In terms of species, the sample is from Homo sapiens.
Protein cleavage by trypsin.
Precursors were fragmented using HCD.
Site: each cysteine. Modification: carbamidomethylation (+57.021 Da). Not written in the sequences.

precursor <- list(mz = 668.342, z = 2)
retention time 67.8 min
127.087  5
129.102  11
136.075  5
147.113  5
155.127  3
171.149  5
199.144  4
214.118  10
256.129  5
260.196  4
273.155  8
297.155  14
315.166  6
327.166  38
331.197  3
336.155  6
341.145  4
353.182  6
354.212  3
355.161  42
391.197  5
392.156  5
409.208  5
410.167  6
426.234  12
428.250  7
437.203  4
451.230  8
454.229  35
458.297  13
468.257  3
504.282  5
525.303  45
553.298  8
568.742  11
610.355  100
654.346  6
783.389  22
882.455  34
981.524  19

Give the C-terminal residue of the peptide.
Lysine [K].

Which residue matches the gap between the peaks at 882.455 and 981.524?
Delta = 99.069; match: valine (V) (residue mass 99.068).

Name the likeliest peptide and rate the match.
  (-17.03)-QSGVVVEEPPPSK (confidence 99%)

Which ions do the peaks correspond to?
147.113 -> y1+; 331.197 -> y3+; 428.250 -> y4+; 525.303 -> y5+; 654.346 -> y6+; 783.389 -> y7+; 882.455 -> y8+; 981.524 -> y9+; 355.161 -> b4+; 454.229 -> b5+; 553.298 -> b6+; 129.102 -> y1-H2O+; 437.203 -> b5-NH3+; 327.166 -> a4+; 426.234 -> a5+; 171.149 -> int(VV-CO); 199.144 -> int(VV)

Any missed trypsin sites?
None were missed.